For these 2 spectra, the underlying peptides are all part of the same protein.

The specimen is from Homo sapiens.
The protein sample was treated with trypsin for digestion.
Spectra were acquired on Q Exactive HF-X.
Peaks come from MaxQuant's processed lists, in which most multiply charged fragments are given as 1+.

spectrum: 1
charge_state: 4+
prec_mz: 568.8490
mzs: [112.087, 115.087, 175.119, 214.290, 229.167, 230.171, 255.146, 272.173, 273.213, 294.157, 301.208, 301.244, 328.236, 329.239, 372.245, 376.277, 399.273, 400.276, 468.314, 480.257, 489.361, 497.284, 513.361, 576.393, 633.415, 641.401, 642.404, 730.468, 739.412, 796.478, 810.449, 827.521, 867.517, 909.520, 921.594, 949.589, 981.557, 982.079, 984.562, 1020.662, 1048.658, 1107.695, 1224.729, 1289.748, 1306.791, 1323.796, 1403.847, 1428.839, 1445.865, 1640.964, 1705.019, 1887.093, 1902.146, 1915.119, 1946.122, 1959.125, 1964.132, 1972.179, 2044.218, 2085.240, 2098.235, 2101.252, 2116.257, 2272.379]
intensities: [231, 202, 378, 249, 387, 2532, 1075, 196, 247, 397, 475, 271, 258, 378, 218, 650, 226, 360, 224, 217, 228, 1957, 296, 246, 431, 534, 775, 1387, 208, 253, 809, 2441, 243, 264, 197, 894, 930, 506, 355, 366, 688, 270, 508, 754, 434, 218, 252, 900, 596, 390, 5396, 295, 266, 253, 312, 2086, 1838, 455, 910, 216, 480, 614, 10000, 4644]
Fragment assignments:
ion	m/z
y1	376.277
y2	489.361
y3	576.393
y4	633.415
y5	730.468
y6	827.521
y10	1224.729
y11	1323.796
y15	1972.179
b1	301.208
b2	372.245
b5	949.589
b6	1048.658
b10	1445.865
b10-NH3	1428.839
a1	273.213
a5	921.594
a6	1020.662
precursor	2272.379
immonium R-NH3	112.087
whole tag	230.171
Possible peptides:
- (tmt)-AAGYK(tmt)VSPGRPPGSIK(tmt) (prob. 99%)

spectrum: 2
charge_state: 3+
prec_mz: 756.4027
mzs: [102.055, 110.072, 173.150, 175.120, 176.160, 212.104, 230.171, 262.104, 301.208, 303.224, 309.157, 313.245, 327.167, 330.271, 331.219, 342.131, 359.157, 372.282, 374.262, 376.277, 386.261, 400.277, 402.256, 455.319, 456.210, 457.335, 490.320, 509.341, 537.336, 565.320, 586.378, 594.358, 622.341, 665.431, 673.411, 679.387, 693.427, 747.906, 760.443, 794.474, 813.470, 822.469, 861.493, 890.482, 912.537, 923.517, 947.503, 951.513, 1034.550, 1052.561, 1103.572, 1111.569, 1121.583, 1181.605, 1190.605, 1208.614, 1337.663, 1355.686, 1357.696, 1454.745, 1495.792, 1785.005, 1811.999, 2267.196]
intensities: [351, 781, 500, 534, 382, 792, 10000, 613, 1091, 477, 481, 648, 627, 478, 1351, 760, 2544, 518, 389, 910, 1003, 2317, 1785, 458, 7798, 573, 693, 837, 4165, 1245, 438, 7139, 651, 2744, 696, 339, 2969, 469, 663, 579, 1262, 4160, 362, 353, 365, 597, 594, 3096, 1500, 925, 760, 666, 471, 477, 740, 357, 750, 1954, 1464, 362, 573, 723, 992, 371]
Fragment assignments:
ion	m/z
y2	262.104
y3	359.157
y4	456.210
y5	813.470
y6	912.537
b1	301.208
b2	400.277
b3	537.336
b4	594.358
b5	693.427
b6	822.469
b7	951.513
b8	1052.561
b12	1454.745
b13	1811.999
y3-NH3	342.131
b8-H2O	1034.550
b9-H2O	1121.583
b10-H2O	1208.614
b11-H2O	1337.663
a2	372.282
a3	509.341
a5	665.431
a6	794.474
a7	923.517
precursor	2267.196
internal PN	212.104
internal PPN	309.157
internal K(tmt)P	455.319
internal VK(tmt)	457.335
internal EVK(tmt)	586.378
internal SEVK(tmt)	673.411
immonium E	102.055
immonium H	110.072
whole tag	230.171
Possible peptides:
- (tmt)-AVHGVEETSSEVK(tmt)PPNE (prob. 99%)

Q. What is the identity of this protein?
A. UPF0461 protein C5orf24 (C5orf24, Q7Z6I8).

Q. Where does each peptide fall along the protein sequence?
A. AAGYKVSPGRPPGSIK (131-146), AVHGVEETSSEVKPPNE (172-188).

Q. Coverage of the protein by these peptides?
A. covered=33; length=188 residues; coverage=18%